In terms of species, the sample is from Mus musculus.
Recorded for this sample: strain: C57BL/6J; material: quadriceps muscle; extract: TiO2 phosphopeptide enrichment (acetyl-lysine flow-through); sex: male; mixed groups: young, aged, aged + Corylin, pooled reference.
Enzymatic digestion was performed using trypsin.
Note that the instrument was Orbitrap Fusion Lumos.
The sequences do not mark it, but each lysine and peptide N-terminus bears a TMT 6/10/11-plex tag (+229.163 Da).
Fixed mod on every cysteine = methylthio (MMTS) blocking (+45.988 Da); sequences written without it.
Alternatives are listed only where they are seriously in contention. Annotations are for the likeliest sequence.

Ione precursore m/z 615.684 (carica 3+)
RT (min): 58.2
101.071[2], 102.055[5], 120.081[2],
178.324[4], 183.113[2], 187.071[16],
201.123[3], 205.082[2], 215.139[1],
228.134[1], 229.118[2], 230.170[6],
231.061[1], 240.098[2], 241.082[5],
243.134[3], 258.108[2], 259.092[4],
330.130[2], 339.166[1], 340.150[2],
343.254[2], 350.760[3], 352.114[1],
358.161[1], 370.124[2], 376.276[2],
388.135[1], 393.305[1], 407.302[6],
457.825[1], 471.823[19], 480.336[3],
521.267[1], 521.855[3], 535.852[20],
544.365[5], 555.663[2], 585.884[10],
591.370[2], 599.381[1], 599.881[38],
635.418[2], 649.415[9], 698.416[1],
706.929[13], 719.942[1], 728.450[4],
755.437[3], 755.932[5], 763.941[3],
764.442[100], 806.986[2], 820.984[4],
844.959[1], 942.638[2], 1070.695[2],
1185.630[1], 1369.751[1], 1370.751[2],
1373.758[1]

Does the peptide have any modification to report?
Nope.

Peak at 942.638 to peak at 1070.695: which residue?
The residue matching the gap of 128.057 is glutamine (Q), residue mass 128.059.

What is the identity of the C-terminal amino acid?
Glycine (G)

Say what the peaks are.
101.071 (immonium Q), 102.055 (immonium E), 187.071 (y(2)-H2O), 201.123 (int. DL-CO), 205.082 (y(2)), 215.139 (int. LE-CO), 228.134 (int. QV), 229.118 (int. DL), 230.170 (whole tag), 231.061 (int. DD), 240.098 (int. EQ-H2O), 243.134 (int. LE), 258.108 (int. EQ), 330.130 (int. VDD), 340.150 (int. DLE-H2O), 343.254 (b(1)), 350.760 (b(2)++), 358.161 (int. DLE), 407.302 (b(3)++), 471.823 (b(4)++), 535.852 (b(5)++), 591.370 (b(6)-NH3++), 599.881 (b(6)++), 649.415 (b(7)++), 698.416 (b(8)-NH3++), 706.929 (b(8)++), 728.450 (int. KLEQ), 755.437 (b(9)-H2O++), 755.932 (b(9)-NH3++), 764.442 (b(9)++), 820.984 (b(10)++), 942.638 (b(4)), 1070.695 (b(5))

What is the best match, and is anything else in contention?
IKLEQQVDDLEG - high

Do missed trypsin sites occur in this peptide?
Total missed: 1 (after K2).

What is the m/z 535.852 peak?
The ion b(5)++ gives the peak at m/z 535.852; it corresponds to the first 5 residues (IKLEQ), charge 2+.